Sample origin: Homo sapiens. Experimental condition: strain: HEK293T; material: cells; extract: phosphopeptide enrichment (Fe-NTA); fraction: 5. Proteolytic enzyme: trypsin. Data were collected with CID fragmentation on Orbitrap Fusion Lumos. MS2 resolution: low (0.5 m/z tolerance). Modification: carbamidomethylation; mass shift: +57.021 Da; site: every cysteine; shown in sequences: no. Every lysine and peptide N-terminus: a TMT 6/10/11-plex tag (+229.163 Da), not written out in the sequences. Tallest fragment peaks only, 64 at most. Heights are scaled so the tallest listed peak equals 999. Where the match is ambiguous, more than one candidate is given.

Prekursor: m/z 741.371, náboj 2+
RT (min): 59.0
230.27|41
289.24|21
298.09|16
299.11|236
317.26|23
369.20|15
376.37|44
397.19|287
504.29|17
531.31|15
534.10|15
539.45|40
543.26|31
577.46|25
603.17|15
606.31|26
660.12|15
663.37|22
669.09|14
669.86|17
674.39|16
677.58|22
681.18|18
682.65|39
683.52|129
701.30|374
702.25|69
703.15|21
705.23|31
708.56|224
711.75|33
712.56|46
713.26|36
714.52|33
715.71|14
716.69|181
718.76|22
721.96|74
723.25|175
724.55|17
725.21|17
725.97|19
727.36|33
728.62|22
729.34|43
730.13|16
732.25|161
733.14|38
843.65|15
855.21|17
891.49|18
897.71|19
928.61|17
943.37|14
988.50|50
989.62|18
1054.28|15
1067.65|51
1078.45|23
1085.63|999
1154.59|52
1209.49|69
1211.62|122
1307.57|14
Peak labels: 1085.63 y10+, 397.19 b1+, 732.25 precursor-H2O++, 1209.49 b10-H3PO4+, 1067.65 y10-H2O+, 988.50 y9+, 543.26 y10++, 705.23 y6+, 577.46 y5+, 1078.45 b9-H3PO4+, 989.62 y9+ isotope
Proposed peptides:
- S[Phospho]PPSVQSLAMR (very high)
Formula: C57[13C]4H106N16[15N]O21PS
Backbone bonds with an ion: 4 of 10
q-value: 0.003
Protein: Histone-lysine N-methyltransferase EHMT2 (EHMT2, Q96KQ7)
Protein positions: 140-150
Species: Homo sapiens
Order not shown by the fragments: P3-V5, S7-R11